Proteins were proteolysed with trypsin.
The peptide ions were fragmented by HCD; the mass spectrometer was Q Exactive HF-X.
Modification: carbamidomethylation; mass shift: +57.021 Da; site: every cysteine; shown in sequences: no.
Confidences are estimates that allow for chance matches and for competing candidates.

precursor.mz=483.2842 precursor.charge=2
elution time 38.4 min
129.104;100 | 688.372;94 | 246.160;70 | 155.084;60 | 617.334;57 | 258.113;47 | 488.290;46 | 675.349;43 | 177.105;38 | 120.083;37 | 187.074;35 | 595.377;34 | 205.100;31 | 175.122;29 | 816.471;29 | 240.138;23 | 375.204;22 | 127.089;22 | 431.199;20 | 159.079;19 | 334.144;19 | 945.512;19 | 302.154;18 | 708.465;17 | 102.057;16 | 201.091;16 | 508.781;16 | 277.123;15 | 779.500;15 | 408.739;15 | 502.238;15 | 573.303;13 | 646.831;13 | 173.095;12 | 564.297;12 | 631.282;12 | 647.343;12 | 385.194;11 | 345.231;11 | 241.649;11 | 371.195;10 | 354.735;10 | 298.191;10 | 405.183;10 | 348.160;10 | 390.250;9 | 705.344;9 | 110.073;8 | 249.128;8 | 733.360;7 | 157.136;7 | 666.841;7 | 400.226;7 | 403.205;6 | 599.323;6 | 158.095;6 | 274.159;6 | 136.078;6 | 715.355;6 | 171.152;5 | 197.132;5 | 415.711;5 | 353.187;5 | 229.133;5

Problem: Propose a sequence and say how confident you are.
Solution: DAALLHVAR (0.90)

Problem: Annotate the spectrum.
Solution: 175.122: y1, 246.160: y2, 345.231: y3, 241.649: y4^2, 595.377: y5, 298.191: y5^2, 708.465: y6, 354.735: y6^2, 779.500: y7, 390.250: y7^2, 187.074: b2, 258.113: b3, 371.195: b4, 158.095: y1-NH3, 229.133: y2-NH3, 353.187: b4-H2O, 159.079: a2, 110.073: imm H